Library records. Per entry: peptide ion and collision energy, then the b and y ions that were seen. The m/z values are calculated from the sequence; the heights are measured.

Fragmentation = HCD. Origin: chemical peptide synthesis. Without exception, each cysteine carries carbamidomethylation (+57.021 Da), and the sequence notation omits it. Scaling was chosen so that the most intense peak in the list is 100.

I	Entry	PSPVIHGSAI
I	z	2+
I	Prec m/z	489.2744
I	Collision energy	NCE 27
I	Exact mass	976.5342
#m/z  Relative intensity [%]  Ion
132.102  8  y1
185.092  57  b2
203.139  6  y2
316.182  3  b6^2
344.692  2  b7^2
347.193  3  y4
381.213  6  b4
388.208  10  b8^2
397.232  56  y8^2
423.727  12  b9^2
440.748  5  y9^2
484.251  28  y5
494.297  5  b5
597.336  11  y6
631.356  7  b6
688.378  2  b7
696.404  5  y7
793.457  100  y8
846.447  4  b9
880.489  28  y9

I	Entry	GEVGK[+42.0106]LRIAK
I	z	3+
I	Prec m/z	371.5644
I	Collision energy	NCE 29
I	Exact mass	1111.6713
#m/z  Relative intensity [%]  Ion
147.113  28  y1
187.071  33  b2
218.150  15  y2
286.140  4  b3
300.713  8  y5^2
331.234  2  y3
385.766  16  y6^2
414.277  100  y7^2
463.811  44  y8^2
487.335  10  y4
600.419  33  y5
770.525  7  y6
827.546  43  y7

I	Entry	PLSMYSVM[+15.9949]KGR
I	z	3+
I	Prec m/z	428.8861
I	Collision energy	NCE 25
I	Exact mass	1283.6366
#m/z  Relative intensity [%]  Ion
175.119  4  y1
211.144  16  b2
232.140  6  y2
254.139  3  y4^2
298.176  4  b3
303.673  3  y5^2
347.189  4  y6^2
360.235  9  y3
428.721  18  y7^2
429.217  72  b4
494.241  12  y8^2
507.271  15  y4
537.757  100  y9^2
592.280  3  b5
594.299  42  y10^2
606.339  6  y5
679.312  4  b6
693.371  12  y6
856.435  10  y7
987.475  1  y8

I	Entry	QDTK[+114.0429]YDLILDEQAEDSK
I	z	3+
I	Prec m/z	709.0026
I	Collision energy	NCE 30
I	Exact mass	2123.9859
#m/z  Relative intensity [%]  Ion
147.113  9  y1
234.145  26  y2
244.093  8  b2
345.140  3  b3
349.172  22  y3
433.188  2  b6^2
478.214  21  y4
489.730  13  b7^2
517.735  6  y9^2
546.272  4  b8^2
549.251  39  y5
574.278  2  y10^2
587.278  3  b4
677.310  20  y6
750.342  4  b5
806.353  38  y7
865.369  7  b6
890.934  1  y14^2
921.380  100  y8
978.453  33  b7
1034.464  92  y9
1091.537  14  b8
1147.548  11  y10

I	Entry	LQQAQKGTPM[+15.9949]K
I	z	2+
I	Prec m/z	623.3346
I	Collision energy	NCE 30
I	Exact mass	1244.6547
#m/z  Relative intensity [%]  Ion
147.113  15  y1
242.150  100  b2
294.148  12  y2
370.208  26  b3
391.201  75  y3
441.246  14  b4
492.249  6  y4
502.763  39  y9^2
549.270  39  y5
566.793  27  y10^2
569.304  12  b5
677.365  16  y6
697.399  5  b6
805.424  17  y7
855.468  37  b8
876.461  58  y8
1004.519  65  y9
1099.556  6  b10

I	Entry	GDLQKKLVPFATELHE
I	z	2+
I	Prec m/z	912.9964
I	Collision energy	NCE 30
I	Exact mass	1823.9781
#m/z  Relative intensity [%]  Ion
148.060  18  y1
285.119  75  y2
286.140  30  b3
398.203  17  y3
414.198  11  b4
527.246  7  y4
628.294  14  y5
670.388  20  b6
699.331  10  y6
706.401  9  y12^2
714.398  14  b13^2
783.472  31  b7
826.972  22  y14^2
839.470  15  b15^2
882.541  67  b8
943.452  100  y8
1042.520  29  y9
1155.604  31  y10
1283.699  23  y11
1411.794  12  y12
1540.873  16  b14

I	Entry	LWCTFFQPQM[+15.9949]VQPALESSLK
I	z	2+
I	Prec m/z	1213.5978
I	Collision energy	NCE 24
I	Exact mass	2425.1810
#m/z  Relative intensity [%]  Ion
147.113  5  y1
300.171  9  b2
347.229  9  y3
434.261  19  y4
460.201  19  b3
561.249  5  b4
563.304  18  y5
676.388  11  y6
708.317  17  b5
844.477  68  y8
855.386  20  b6
972.536  14  y9
983.444  39  b7
1443.751  100  y13
1454.660  6  b11
1571.810  16  y14
1582.718  7  b12
1718.878  7  y15

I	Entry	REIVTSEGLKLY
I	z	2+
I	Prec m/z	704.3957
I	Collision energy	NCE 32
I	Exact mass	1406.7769
#m/z  Relative intensity [%]  Ion
182.081  4  y1
286.151  2  b2
295.165  10  y2
408.217  1  b7^2
423.260  15  y3
436.727  4  b8^2
498.303  8  b4
557.317  3  b10^2
593.366  2  y5
599.351  7  b5
613.859  81  b11^2
686.383  6  b6
815.426  17  b7
872.447  45  b8
985.531  100  b9
1113.626  19  b10

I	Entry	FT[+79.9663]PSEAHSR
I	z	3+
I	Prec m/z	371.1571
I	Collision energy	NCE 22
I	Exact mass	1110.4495
#m/z  Relative intensity [%]  Ion
175.119  2  y1
200.109  4  y3^2
235.627  9  y4^2
262.151  8  y2
300.148  1  y5^2
329.090  13  b2
343.664  10  y6^2
392.191  100  y7^2
399.210  9  y3
470.247  11  y4
482.698  2  y8^2
599.290  11  y5
686.322  27  y6
783.374  1  y7

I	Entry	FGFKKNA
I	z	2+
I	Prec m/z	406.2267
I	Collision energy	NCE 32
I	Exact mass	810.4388
#m/z  Relative intensity [%]  Ion
204.098  12  y2
205.097  55  b2
304.182  33  y5^2
304.681  8  b5^2
332.193  83  y3
332.692  100  y6^2
361.703  21  b6^2
460.288  73  y4
480.261  6  b4
607.356  38  y5
608.355  23  b5
664.378  98  y6

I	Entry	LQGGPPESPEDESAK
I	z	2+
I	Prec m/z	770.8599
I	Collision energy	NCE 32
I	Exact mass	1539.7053
#m/z  Relative intensity [%]  Ion
147.113  4  y1
218.150  3  y2
242.150  35  b2
299.171  10  b3
305.182  7  y3
356.193  7  b4
434.225  8  y4
544.741  11  y10^2
549.251  6  y5
593.267  100  y11^2
621.778  3  y12^2
650.289  2  y13^2
678.294  1  y6
679.341  2  b7
714.318  3  y14^2
766.373  2  b8
775.347  32  y7
862.379  26  y8
991.421  7  y9
1088.474  37  y10
1185.527  37  y11
1242.548  12  y12
1299.570  55  y13

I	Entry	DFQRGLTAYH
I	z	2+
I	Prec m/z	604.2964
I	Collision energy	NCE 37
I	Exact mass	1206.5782
#m/z  Relative intensity [%]  Ion
156.077  100  y1
263.103  2  b2
319.140  12  y2
390.177  2  y3
409.711  2  b7^2
491.225  1  y4
546.783  2  y9^2
547.262  4  b4
604.284  7  b5
661.330  1  y6
717.368  3  b6
817.432  3  y7
818.416  6  b7
889.453  15  b8
1052.516  9  b9